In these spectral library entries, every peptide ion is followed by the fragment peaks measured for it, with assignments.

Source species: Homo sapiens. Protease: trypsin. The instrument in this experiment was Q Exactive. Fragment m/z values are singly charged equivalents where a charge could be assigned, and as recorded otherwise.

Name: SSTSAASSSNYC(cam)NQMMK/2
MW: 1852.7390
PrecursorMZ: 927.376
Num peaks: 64
183.076 5
185.092 4
189.087 7 internal ST
201.085 4
210.086 5
212.103 15 internal SAA-H2O
213.085 4
228.098 17
230.113 20 internal SAA
240.097 30
242.113 26
243.109 13 internal NQ
258.108 45 b3-H2O
275.081 12 internal C(cam)N
278.154 27 y2
297.118 7
299.135 13
309.118 11
311.134 11
312.049 35
327.130 32
329.146 12
330.060 22
345.141 26 b4-H2O
368.158 7
374.151 7 internal NQM
380.157 27
382.173 5
398.167 26
400.182 8
403.140 32 internal C(cam)NQ
409.195 35 y3
416.178 21 b5-H2O
434.187 4 b5
438.144 15 internal NYC(cam)
451.197 5
452.184 6
469.203 18
487.217 5 b6-H2O
519.245 5 y4-H2O
520.227 23 y4-NH3
534.180 12 internal C(cam)NQM
537.256 9 y4
539.212 7
556.238 6
634.265 5 y5-NH3
651.292 39 y5
680.245 6
767.279 4
794.293 6 y6-NH3
811.324 75 y6
974.386 49 y7
1012.391 5
1054.366 5
1055.351 6
1071.408 6 y8-NH3
1088.426 33 y8
1175.465 32 y9
1262.499 47 y10
1332.501 11 y11-NH3
1349.526 100 y11
1403.548 7 y12-NH3
1420.568 51 y12
1491.582 4 y13
Match confidence: almost certain

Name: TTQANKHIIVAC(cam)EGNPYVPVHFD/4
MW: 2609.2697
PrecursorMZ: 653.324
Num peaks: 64
185.093 4 b2-H2O
197.129 3 internal VP
199.072 4
203.103 8 b2
215.049 3
231.125 8
232.076 11 internal AC(cam)
233.129 37 internal PY-CO
237.135 10 internal VH
238.082 3
257.141 16 internal HF-CO
261.124 33 internal PY
265.130 11
281.113 8 y2
283.104 5
285.136 29 internal HF
290.081 10 internal C(cam)E
307.651 6 y5 2+
313.151 3 b3-H2O
334.188 40 internal PVH
341.115 6
347.101 12 internal C(cam)EG
360.193 12 internal PYV
361.119 6 internal AC(cam)E
387.186 3
402.203 4 b4
412.197 13
418.174 72 y3
427.256 11
433.256 5 internal VPVH
447.257 3
453.262 8
457.244 5 internal PYVP
481.259 17 internal PVHF
517.239 5 y4
527.224 12
556.314 4 internal PYVPV
568.344 3
580.326 6 b11-H2O 2+
596.292 7 y5-H2O
614.294 100 y5
655.356 3
661.326 3
693.371 7 internal PYVPVH
713.365 40 y6
745.376 4
762.383 5 b14 2+
763.383 46 b7-H2O
781.397 15 b7
809.381 7
866.488 11 a8
876.429 13 y7
894.481 45 b8
973.483 34 y8
979.566 7 a9
1007.566 36 b9
1008.556 10
1078.625 6
1106.632 40 b10
1177.674 26 b11
1177.687 9
1337.696 14 b12
1620.780 6 b15-NH3
1637.816 23 b15
Match confidence: almost certain

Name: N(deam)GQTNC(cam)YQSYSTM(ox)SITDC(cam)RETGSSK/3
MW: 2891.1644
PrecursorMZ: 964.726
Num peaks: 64
185.093 6
190.082 18
212.103 6
216.098 10 internal TN
223.108 16 internal SY-CO
234.146 5 y2
251.104 5 internal SY
275.081 22 internal NC(cam)
283.105 21 b3-H2O
292.131 8 internal YQ
296.109 15 internal C(cam)Y-CO
301.114 21 b3
324.102 10 internal C(cam)Y
335.148 4
361.151 5
366.142 4
376.132 5 internal TNC(cam)
378.200 7 y4
384.152 18 b4-H2O
402.161 7 b4
403.162 7
405.148 3
438.139 6
452.160 3 internal C(cam)YQ
453.174 5
463.216 4
464.141 6
479.247 18 y5
481.170 9
499.180 4 b5-NH3
549.184 4
568.201 6
671.311 4
694.345 4
712.831 5
750.299 6
779.307 4
795.360 4
806.868 9
838.362 9 y15 2+
842.507 30
887.910 7
907.400 4 y8-NH3
924.423 100 y8
926.411 7
931.406 4
996.450 4
1018.947 7
1027.949 6
1039.450 21 y9
1109.487 5
1125.503 5
1140.499 99 y10
1253.592 8 y11
1254.556 10
1297.026 5
1340.609 38 y12
1423.646 9 y13-CH4SO
1472.665 5
1524.679 9
1525.707 6
1611.742 12 y15-CH4SO
1862.828 5
1925.825 27 y17
Match confidence: highly likely
Other candidates: NGQ(deam)TNC(cam)YQSYSTM(ox)SITDC(cam)RETGSSK, less likely